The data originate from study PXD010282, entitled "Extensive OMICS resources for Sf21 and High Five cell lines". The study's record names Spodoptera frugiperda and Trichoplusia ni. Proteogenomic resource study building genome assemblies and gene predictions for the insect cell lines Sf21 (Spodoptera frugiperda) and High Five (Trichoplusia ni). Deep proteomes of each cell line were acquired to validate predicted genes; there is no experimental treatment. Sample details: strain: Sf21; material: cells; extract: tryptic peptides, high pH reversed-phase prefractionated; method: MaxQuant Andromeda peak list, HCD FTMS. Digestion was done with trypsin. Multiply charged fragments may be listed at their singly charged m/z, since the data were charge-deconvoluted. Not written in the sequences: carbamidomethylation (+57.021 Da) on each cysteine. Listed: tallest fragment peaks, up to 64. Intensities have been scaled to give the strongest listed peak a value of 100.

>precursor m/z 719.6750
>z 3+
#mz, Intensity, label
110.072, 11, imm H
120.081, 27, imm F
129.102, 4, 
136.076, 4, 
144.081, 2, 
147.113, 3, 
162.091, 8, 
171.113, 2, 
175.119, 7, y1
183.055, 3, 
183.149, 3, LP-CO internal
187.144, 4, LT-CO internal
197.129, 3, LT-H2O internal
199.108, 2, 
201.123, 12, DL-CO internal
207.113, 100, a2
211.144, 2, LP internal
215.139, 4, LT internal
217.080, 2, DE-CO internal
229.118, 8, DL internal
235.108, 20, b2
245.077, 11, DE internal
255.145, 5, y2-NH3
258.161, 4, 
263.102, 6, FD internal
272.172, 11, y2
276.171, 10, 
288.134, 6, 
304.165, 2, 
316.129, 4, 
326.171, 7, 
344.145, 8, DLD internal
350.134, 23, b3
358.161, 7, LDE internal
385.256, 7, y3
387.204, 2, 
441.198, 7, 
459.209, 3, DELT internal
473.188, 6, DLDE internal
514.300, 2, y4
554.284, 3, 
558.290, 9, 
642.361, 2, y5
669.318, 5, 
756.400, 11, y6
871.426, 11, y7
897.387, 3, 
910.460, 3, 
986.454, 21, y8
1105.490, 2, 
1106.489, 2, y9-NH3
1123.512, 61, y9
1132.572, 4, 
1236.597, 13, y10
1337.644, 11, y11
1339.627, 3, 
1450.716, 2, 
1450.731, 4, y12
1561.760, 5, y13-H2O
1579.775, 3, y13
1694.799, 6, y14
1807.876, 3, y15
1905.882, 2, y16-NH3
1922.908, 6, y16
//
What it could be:
  SFDLDELTIHDDNQELPR - very high, 99%
PTMs: none; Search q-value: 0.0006; Neutral mass: 2156.003 Da